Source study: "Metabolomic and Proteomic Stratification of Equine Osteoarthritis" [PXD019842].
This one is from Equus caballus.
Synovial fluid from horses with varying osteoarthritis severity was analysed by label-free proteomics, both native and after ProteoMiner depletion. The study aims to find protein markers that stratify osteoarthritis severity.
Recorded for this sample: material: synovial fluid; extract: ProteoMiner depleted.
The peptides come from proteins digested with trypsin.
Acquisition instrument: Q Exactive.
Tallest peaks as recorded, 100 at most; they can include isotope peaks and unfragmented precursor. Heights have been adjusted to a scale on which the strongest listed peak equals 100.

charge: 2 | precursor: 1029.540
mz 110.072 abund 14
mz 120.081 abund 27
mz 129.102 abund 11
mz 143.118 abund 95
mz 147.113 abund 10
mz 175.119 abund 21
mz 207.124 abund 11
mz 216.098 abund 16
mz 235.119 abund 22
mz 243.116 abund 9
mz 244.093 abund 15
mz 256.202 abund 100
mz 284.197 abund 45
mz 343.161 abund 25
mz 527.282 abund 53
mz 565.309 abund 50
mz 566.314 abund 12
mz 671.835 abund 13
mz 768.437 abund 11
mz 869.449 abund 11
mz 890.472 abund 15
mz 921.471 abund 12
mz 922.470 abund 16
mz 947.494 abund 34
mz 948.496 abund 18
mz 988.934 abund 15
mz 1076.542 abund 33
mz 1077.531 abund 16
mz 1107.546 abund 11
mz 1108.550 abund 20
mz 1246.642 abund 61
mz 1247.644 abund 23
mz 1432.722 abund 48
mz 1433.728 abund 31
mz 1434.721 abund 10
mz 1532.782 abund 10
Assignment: [Carbamidomethyl]-LIQDVWGIEGPIDAAFTR, 65%
Measured neutral mass: 2057.065 Da
Annotation: 120.081: imm F, 143.118: a1, 175.119: y1, 216.098: internal-QD-CO, 244.093: internal-QD, 256.202: a2, 284.197: b2, 343.161: internal-QDV, 527.282: b4, 565.309: y5, 566.314: y5 iso1, 869.449: b7, 890.472: y8, 947.494: y9, 948.496: y9 iso1, 1076.542: y10, 1246.642: y12, 1247.644: y12 iso1, 1432.722: y13, 1433.728: y13 iso1, 1434.721: y13 iso2